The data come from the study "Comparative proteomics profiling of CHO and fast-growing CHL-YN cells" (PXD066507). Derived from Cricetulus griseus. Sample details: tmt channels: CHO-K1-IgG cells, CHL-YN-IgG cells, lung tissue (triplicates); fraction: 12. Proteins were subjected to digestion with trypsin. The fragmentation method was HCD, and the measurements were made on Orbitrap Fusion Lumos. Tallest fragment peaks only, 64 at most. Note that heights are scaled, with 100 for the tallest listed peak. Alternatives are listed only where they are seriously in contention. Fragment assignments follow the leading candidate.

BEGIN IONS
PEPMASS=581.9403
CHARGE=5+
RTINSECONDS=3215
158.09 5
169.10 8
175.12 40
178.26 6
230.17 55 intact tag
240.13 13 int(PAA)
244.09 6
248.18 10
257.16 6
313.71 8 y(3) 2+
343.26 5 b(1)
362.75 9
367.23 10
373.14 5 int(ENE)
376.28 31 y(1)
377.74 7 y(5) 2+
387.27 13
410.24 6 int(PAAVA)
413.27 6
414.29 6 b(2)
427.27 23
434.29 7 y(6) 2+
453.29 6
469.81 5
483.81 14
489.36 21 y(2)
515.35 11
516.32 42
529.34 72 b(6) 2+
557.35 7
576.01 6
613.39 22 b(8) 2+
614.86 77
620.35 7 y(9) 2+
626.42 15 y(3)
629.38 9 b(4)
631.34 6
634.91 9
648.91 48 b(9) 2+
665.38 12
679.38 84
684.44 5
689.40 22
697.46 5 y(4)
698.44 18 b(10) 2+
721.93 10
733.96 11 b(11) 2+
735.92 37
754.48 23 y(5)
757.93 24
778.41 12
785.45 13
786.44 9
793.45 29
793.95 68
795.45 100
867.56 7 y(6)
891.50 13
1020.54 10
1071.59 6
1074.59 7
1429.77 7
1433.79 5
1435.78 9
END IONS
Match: (+229.16)-LASQAK(+229.16)PAAVAAENEEIGAHIK(+229.16) 0.99
Cleavages seen: 15 of 21; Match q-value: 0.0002; Protein: Talin 1 (Tln1, A0A8C2QN44); Residues: 1896-1917; Taxon: Cricetulus griseus; Neutral mass: 2904.665 Da
Likely also present: (+229.16)-HK(+229.16)ELFDELVR [z=3] - 175.12 = y(1), 387.27 = y(3), 516.32 = y(4), 631.34 = y(5), 778.41 = y(6), 891.50 = y(7), 1020.54 = y(8)